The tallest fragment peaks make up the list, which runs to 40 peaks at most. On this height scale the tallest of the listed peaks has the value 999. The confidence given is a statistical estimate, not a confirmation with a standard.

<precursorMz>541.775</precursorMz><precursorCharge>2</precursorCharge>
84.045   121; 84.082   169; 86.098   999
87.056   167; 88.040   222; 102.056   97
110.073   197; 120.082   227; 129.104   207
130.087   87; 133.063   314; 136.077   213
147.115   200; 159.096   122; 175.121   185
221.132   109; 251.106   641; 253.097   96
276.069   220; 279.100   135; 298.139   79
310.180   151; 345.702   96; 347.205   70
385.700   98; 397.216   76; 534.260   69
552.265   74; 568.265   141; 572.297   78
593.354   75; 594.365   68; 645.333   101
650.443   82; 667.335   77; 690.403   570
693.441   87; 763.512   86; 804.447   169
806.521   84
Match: DYNPSFAIR
Match probability: 50%
Other contenders: none
Observed mass: 1081.535 Da
Assignments: Imm-L/I at 86.098, Imm-N at 87.056, a(1) at 88.040, Imm-F at 120.082, Imm-Y at 136.077, y(1) at 175.121, a(2) at 251.106, b(2) at 279.100, y(6)++ at 345.702, y(6) at 690.403, y(7) at 804.447

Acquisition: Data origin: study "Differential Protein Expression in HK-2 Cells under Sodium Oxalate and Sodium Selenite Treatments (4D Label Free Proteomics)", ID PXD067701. Taxon: Homo sapiens. Conditions of this sample: strain: HK-2; material: cells; treatment: sodium oxalate. The proteins underwent trypsin digestion. Instrument used: Q Exactive. Fragmentation used: HCD.